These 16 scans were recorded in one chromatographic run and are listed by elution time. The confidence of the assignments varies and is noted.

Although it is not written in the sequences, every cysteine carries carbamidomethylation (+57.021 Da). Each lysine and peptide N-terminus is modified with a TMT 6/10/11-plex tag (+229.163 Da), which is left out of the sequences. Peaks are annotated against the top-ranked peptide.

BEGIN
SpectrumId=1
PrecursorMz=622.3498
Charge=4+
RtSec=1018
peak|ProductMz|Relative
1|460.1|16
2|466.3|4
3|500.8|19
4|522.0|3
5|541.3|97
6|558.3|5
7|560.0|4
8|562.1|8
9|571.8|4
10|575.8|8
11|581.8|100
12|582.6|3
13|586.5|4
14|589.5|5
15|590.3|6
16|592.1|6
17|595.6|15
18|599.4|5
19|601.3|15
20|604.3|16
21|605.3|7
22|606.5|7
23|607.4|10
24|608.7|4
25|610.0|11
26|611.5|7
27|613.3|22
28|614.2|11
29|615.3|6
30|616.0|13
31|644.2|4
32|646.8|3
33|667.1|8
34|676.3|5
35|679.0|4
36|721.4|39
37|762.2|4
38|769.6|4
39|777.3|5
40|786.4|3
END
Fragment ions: none
Top candidate: no reliable match

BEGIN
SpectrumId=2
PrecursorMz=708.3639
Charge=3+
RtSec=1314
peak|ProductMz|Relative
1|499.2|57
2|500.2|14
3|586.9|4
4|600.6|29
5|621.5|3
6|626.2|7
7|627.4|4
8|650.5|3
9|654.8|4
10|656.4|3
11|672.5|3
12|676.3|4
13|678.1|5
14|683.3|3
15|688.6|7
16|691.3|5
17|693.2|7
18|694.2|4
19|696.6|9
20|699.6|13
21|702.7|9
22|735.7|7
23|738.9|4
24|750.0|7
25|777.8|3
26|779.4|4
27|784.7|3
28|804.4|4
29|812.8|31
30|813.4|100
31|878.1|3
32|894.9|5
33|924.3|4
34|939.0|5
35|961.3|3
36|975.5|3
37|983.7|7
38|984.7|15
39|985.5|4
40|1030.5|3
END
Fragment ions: none
Top candidate: no peptide assigned

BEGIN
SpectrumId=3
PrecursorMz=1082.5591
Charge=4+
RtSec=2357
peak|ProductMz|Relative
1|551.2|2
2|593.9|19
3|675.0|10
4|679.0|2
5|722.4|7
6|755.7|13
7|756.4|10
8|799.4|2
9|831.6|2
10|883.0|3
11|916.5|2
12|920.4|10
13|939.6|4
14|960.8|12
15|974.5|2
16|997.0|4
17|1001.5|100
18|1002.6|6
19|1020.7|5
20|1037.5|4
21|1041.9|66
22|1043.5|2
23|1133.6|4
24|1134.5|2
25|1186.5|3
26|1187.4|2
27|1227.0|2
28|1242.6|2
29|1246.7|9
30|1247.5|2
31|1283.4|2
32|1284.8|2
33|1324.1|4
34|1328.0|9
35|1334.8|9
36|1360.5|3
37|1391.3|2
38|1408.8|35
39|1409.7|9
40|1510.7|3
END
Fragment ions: none
Top candidate: no peptide assigned

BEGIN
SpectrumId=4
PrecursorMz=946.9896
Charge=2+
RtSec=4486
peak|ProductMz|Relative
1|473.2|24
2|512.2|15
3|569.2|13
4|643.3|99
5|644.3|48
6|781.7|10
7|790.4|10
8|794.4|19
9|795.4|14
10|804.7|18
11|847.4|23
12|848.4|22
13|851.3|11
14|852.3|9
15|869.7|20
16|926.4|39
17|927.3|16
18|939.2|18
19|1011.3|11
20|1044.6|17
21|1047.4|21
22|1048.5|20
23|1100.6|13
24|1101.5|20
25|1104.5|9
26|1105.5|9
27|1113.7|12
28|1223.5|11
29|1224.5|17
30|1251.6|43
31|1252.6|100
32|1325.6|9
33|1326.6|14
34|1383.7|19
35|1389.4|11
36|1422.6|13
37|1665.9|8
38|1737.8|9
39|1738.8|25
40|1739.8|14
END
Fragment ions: none
Top candidate: unidentified

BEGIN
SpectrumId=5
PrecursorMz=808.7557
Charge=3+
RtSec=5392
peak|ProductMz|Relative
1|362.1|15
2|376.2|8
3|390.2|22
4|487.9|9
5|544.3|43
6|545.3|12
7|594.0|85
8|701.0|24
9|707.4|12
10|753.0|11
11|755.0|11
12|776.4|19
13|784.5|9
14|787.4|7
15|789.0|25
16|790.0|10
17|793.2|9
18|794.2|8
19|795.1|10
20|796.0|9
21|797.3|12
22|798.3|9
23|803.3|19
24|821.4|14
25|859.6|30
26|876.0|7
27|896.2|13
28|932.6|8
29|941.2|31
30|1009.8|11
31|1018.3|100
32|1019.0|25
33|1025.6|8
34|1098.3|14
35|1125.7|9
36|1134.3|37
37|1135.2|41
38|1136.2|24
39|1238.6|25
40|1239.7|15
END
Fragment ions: none
Top candidate: no confident match

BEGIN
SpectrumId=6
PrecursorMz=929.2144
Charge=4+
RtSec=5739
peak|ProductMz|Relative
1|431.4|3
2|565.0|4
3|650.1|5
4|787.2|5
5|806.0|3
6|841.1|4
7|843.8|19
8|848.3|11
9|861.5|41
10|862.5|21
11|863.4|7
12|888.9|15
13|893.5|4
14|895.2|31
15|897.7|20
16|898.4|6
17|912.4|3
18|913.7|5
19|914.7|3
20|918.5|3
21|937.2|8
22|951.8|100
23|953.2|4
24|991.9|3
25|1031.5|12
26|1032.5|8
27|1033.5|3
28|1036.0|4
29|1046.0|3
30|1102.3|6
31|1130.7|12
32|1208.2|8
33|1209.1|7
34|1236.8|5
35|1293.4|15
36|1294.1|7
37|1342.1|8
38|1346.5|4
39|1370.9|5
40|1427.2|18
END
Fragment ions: none
Top candidate: no confident match

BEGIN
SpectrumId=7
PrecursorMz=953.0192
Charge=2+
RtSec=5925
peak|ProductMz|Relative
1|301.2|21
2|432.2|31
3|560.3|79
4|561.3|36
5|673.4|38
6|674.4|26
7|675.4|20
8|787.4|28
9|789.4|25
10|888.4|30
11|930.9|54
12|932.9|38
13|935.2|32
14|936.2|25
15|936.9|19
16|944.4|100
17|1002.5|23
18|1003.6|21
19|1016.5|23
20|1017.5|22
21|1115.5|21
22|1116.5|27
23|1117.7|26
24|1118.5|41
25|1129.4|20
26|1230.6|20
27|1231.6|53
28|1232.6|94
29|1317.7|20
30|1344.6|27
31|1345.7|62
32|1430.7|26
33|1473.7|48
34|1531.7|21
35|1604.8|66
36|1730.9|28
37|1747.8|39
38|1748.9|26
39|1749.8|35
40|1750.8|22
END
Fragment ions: none
Top candidate: no reliable match

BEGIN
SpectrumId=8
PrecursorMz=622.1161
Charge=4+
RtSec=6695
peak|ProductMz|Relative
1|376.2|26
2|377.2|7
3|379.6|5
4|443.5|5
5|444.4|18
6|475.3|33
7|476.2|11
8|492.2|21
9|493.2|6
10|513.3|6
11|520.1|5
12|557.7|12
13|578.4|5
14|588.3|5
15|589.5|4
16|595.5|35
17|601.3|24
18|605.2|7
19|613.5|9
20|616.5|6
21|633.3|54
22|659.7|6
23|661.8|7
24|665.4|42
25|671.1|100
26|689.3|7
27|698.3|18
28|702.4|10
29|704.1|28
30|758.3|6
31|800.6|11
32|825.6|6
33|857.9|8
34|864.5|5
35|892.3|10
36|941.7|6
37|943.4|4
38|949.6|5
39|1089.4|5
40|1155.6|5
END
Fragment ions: none
Top candidate: unknown

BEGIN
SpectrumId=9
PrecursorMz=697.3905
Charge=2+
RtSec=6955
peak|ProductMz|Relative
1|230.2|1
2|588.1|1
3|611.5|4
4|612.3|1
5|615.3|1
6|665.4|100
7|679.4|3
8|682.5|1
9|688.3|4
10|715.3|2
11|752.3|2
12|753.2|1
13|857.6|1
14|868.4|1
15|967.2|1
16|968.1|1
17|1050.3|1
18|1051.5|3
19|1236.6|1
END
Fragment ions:
- 679.4: y5
- 688.3: prec-H2O 2+
Top candidate: SAVVEM(ox)LIMR
Chance of being right: 35%
Other possibilities: SAVVEMLIM(ox)R (25%)
Localization is not certain.

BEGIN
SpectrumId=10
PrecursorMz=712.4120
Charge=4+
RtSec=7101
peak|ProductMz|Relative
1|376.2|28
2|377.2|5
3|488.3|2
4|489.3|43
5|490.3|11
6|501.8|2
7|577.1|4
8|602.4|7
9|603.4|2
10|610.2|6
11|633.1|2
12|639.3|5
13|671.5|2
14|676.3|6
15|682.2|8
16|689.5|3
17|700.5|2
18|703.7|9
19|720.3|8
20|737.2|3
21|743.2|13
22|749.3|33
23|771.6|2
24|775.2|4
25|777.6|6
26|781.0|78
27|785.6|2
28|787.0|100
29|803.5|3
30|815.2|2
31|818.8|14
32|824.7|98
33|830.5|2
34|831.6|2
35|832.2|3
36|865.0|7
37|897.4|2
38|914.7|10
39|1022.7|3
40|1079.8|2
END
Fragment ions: none
Top candidate: unknown

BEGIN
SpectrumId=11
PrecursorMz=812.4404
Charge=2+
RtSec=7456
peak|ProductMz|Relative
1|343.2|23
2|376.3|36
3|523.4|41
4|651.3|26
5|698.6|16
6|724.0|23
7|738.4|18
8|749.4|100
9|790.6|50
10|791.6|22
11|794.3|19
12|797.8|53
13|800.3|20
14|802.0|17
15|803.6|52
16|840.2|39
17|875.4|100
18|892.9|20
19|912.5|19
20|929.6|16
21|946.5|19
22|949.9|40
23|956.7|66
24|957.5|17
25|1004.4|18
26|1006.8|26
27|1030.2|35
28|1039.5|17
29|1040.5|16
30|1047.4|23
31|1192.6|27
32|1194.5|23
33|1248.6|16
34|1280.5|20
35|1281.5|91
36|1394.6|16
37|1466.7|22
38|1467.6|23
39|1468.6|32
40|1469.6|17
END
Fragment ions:
- 343.2: b1
- 749.4: b5
- 803.6: prec-H2O 2+
- 875.4: y7
- 1047.4: y9
- 1192.6: b9
- 1194.5: y10
- 1281.5: y11
Top candidate: LSFGDTQTIWAR
Chance of being right: 65%

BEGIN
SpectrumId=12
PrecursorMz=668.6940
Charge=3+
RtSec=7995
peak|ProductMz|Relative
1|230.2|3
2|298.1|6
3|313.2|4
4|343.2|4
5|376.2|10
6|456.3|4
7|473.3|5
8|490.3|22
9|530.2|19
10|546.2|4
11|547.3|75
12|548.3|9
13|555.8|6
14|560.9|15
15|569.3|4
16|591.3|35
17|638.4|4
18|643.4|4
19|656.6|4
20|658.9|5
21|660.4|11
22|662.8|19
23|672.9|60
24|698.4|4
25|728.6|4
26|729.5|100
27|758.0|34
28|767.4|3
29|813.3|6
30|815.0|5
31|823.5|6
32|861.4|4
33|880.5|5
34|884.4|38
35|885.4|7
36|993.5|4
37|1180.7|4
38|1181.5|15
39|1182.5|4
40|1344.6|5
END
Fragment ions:
- 376.2: y1
- 473.3: y2-NH3
- 490.3: y2
- 530.2: y3-NH3
- 547.3: y3
- 548.3: y3 isotope
- 555.8: b7 2+
- 560.9: y8 2+
- 591.3: b8 2+
- 643.4: y4-NH3
- 660.4: y4
- 662.8: prec-H2O 3+
- 672.9: b9 2+
- 729.5: b10 2+
- 758.0: b11 2+
- 813.3: b4
- 815.0: b12 2+
- 823.5: y5
- 884.4: b5
- 885.4: b5 isotope
- 1181.5: b8
- 1182.5: b8 isotope
- 1344.6: b9
Top candidate: YYWAAPEAYLGNK
Chance of being right: 99%
Elemental formula: C91[13C]8H140N18[15N]2O24 | Backbone bonds with an ion: 8 of 12 | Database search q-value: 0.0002

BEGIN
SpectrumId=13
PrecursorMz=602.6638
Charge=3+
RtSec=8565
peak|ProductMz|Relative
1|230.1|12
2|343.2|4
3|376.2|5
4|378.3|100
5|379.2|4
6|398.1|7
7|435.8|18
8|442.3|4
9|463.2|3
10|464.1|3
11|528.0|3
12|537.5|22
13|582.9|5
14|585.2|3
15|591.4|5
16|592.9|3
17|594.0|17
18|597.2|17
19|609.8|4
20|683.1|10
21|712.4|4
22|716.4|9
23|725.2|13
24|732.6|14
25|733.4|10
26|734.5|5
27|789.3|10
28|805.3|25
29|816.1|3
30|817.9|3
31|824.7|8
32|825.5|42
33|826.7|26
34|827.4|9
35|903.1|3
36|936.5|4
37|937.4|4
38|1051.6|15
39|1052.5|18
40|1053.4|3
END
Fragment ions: none
Top candidate: unassigned

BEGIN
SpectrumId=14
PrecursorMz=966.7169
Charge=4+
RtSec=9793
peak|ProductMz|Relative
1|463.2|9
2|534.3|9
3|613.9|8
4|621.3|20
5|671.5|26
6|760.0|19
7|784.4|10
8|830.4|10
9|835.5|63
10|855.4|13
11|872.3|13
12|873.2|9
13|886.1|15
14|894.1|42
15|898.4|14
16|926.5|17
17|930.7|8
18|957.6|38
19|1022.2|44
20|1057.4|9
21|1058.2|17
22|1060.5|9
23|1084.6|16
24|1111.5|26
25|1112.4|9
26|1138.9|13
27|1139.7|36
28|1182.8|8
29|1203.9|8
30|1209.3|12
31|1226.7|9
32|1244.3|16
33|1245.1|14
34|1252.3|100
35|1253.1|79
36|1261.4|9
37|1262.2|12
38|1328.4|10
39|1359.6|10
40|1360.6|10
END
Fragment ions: none
Top candidate: unassigned

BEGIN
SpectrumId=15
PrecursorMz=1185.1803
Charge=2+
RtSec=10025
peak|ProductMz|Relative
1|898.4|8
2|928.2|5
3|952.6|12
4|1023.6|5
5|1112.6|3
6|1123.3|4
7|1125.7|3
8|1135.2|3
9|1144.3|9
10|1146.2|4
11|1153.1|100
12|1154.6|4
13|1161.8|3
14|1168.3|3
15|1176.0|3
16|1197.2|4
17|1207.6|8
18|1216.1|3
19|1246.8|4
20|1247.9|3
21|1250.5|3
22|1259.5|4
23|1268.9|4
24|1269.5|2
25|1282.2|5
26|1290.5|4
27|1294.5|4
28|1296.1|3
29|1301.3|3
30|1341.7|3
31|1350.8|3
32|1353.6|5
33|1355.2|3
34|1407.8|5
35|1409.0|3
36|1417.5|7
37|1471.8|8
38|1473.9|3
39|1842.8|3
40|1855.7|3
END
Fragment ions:
- 898.4: b6
- 952.6: y9
- 1023.6: y10
- 1112.6: b8
- 1341.7: y13-NH3
- 1471.8: y14
Top candidate: LALQQDLTSM(ox)APGLVIQAVR
Chance of being right: 90%
Elemental formula: C101[13C]4H182N27[15N]O31S | Backbone bonds with an ion: 4 of 19 | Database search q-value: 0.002

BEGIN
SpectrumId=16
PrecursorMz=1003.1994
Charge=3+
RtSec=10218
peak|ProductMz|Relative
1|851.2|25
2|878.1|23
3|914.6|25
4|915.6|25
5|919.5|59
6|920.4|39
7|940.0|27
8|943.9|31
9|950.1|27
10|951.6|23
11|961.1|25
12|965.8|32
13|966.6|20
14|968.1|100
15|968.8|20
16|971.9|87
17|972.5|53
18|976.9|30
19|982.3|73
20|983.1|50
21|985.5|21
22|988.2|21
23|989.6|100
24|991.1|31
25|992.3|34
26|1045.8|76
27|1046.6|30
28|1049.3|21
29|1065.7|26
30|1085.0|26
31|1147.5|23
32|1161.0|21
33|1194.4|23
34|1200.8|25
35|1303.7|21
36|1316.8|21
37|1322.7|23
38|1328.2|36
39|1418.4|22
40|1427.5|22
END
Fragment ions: none
Top candidate: no confident match

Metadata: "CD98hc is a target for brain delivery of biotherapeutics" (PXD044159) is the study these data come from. The sample material stems from Homo sapiens. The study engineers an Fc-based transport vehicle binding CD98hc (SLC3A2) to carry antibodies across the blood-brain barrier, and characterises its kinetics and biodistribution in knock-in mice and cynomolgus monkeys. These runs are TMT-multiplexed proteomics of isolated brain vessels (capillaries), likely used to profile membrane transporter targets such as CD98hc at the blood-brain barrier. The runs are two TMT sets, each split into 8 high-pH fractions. Enzyme: trypsin. The measurements used Orbitrap Fusion as the mass spectrometer and CID for fragmentation. MS2 resolution: low (0.5 m/z tolerance).